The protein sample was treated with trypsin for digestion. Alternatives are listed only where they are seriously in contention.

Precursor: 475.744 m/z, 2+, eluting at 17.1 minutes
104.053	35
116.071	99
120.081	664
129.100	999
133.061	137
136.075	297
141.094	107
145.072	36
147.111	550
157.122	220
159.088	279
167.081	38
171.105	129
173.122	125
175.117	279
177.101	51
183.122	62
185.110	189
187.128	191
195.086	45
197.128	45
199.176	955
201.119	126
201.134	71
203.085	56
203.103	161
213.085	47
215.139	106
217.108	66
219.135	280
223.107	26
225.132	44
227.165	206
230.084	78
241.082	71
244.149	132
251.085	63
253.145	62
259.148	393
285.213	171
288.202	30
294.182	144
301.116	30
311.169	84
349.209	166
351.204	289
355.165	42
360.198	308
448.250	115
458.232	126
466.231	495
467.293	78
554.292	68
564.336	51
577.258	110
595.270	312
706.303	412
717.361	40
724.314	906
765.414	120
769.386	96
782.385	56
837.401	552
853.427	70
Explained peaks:
* 147.111 = y_1 +K
* 294.182 = y_2 +F
* 351.204 = y_3 +G
* 466.231 = y_4 +N[Deamidated]
* 595.270 = y_5 +E
* 724.314 = y_6 +E
* 837.401 = y_7 +L
* 577.258 = y_5-H2O
* 706.303 = y_6-H2O
* 120.081 = imm. F
Candidates: {"LLEEN[Deamidated]GFK": "98%"}
Theoretical neutral mass: 949.4757 Da; Backbone bonds with an ion: 7 of 7; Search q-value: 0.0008; Precursor neutral mass: 949.473 Da; Residues the ladder does not order: none